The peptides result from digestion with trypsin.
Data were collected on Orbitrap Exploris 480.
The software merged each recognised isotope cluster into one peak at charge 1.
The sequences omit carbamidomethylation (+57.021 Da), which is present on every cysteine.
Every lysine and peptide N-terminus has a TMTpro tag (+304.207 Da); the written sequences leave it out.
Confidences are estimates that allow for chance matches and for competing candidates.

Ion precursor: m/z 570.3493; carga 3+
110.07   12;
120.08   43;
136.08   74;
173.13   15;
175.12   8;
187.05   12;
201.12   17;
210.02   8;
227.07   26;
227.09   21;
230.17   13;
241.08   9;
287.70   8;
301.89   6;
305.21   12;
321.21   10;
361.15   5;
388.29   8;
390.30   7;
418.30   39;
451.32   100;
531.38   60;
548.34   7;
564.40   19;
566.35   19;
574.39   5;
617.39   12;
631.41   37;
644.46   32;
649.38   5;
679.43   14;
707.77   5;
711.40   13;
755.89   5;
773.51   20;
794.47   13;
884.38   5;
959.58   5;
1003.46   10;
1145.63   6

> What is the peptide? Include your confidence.
LLIEEGADIK
Conf.: secure, 99%

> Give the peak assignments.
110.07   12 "?";
120.08   43 "?";
136.08   74 "?";
173.13   15 "?";
175.12   8 "?";
187.05   12 "?";
201.12   17 "?";
210.02   8 "?";
227.07   26 "?";
227.09   21 "?";
230.17   13 "?";
241.08   9 "?";
287.70   8 "?";
301.89   6 "?";
305.21   12 "whole tag";
321.21   10 "?";
361.15   5 "?";
388.29   8 "?";
390.30   7 "a1";
418.30   39 "b1";
451.32   100 "y1";
531.38   60 "b2";
548.34   7 "?";
564.40   19 "y2";
566.35   19 "?";
574.39   5 "?";
617.39   12 "?";
631.41   37 "?";
644.46   32 "b3";
649.38   5 "?";
679.43   14 "y3";
707.77   5 "?";
711.40   13 "?";
755.89   5 "?";
773.51   20 "b4";
794.47   13 "?";
884.38   5 "?";
959.58   5 "b6";
1003.46   10 "?";
1145.63   6 "b8"

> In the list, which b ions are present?
b1, b2, b3, b4, b6 and b8.

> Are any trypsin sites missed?
None were missed.

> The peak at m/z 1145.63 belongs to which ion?
The signal at m/z 1145.63 corresponds to b8, namely the first 8 residues (LLIEEGAD), charge 1+.